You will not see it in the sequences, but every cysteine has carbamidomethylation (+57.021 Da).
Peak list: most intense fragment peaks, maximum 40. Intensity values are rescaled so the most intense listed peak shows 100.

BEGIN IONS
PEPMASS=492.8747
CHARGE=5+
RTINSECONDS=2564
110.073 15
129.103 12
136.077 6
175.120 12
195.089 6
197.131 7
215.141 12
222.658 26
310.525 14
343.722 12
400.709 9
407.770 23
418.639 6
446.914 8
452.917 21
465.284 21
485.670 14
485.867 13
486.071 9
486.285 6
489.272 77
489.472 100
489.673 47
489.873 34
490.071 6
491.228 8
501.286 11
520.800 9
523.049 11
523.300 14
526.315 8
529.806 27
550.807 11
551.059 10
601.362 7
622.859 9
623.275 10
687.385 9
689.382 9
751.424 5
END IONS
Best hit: ELEHLSHIKESVEDKLELRR
Match confidence: probable, 90%
Next best: none in contention
Mods: none | Elemental formula: C106H178N32O35 | Calculated mass: 2459.3132 Da | Precursor mass error: +9.7 ppm | Cleavages seen: 10 of 19 | From protein: THO complex subunit 7 (THOC7, Q6I9Y2) | Taxon: Homo sapiens | Precursor neutral mass: 2459.337 Da | Order taken from the database: E1-E3, H4-I8, S11-V12, L16-E17, L18-R19
Matched peaks: 175.120 y1, 222.658 y3^2, 343.722 y5^2, 407.770 y6^2, 465.284 y7^2, 310.525 y7^3, 529.806 y8^2, 622.859 y10^2, 687.385 y11^2, 751.424 y12^2, 501.286 y12^3, 418.639 y17^5, 520.800 y8-18^2, 491.228 b4-18, 215.141 a2, 489.272 parent-18^5, 489.472 parent-17^5, 110.073 Imm-H, 489.673 parent-17^5 iso1, 489.873 parent-17^5 iso2, 490.071 parent-17^5 iso3

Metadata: Material from Homo sapiens was analysed. Protein digestion was performed with trypsin. Ions fragmented via HCD.